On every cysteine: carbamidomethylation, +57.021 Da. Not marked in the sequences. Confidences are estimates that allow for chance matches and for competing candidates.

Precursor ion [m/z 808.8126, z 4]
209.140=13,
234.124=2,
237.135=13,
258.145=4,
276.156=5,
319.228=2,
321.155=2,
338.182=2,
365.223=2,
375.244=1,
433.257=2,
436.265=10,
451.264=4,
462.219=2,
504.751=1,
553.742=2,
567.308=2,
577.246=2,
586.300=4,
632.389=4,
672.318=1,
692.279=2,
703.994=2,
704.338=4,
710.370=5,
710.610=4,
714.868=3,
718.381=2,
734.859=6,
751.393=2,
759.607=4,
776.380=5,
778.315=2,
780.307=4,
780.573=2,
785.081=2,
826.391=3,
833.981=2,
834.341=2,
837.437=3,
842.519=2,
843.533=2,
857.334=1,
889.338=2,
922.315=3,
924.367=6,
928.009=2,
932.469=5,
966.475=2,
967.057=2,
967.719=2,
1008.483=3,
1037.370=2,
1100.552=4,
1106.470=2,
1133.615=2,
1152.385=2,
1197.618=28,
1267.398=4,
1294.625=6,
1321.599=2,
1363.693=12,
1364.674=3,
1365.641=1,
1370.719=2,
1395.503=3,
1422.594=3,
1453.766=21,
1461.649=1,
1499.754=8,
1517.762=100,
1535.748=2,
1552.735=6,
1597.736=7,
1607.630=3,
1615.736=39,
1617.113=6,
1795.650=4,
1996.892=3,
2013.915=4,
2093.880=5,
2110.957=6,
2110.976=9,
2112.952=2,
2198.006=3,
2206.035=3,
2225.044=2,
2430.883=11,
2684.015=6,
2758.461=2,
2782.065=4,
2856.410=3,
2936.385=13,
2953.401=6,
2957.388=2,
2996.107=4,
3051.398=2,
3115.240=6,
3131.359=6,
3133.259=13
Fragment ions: 276.156 (y2), 462.219 (y4), 577.246 (y5), 692.279 (y6), 922.315 (y8), 1037.370 (y9), 1152.385 (y10), 1267.398 (y11), 1395.503 (y12), 1795.650 (y16), 2430.883 (y21), 928.009 (y24+++), 2996.107 (y26), 237.135 (b2), 338.182 (b3), 451.264 (b4), 258.145 (y2-H2O), 2684.015 (y24-H3PO4), 433.257 (b4-H2O), 209.140 (a2)
Top hit: HVTLPSS(+79.97)PRSNT(+79.97)PMGDKDDDDDDDADEK, toss-up, 45%; else HVTLPS(+79.97)SPRSNT(+79.97)PMGDKDDDDDDDADEK, long shot, 20%; else HVTLPSSPRS(+79.97)NT(+79.97)PMGDKDDDDDDDADEK, long shot, 10%; else HVTLPS(+79.97)S(+79.97)PRSNTPMGDKDDDDDDDADEK, long shot, 10%; else another sequence or form, long shot, 15%
Same sequence; the site is what is uncertain.
Measured neutral mass: 3231.221 Da

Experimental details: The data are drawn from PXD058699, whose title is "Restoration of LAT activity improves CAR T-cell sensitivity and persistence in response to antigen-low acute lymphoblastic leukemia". Organism: Homo sapiens. The digestion used trypsin. Tandem mass spectra were obtained on Q Exactive HF-X. The software merged each recognised isotope cluster into one peak at charge 1.